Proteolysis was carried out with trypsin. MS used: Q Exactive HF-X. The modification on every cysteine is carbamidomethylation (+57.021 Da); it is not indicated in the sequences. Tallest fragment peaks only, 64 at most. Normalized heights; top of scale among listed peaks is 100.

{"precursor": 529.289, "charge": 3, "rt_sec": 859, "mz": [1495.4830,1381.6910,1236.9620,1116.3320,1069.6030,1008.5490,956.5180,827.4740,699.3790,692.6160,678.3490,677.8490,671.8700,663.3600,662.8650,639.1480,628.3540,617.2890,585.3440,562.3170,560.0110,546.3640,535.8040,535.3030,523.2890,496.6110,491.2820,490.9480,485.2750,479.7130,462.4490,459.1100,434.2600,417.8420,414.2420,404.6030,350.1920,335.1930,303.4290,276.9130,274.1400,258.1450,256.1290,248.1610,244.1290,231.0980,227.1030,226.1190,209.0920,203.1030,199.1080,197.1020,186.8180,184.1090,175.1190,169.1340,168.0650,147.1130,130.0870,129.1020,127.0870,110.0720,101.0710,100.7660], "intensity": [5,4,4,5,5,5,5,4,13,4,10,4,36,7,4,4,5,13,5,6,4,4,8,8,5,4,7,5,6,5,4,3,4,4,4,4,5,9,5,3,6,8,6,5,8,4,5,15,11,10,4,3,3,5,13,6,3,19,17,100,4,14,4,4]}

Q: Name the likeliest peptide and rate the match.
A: DKSSVLEKHQVSTK
Match confidence: secure

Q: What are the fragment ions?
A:
y1	147.1130
y2	248.1610
y3	335.1930
y4	434.2600
y5	562.3170
y6	699.3790
y6++	350.1920
y7	827.4740
y7++	414.2420
y8	956.5180
y9	1069.6030
y9++	535.3030
y11++	628.3540
y12++	671.8700
y13+++	490.9480
b2	244.1290
y1-H2O	129.1020
y1-NH3	130.0870
y12-H2O++	662.8650
y12-NH3++	663.3600
b2-H2O	226.1190
b2-NH3	227.1030
parent-H2O+++	523.2890
int. SSV-H2O	256.1290
int. SSV	274.1400
imm. Q	101.0710
imm. H	110.0720
y13+++ isotope	491.2820
y9++ isotope	535.8040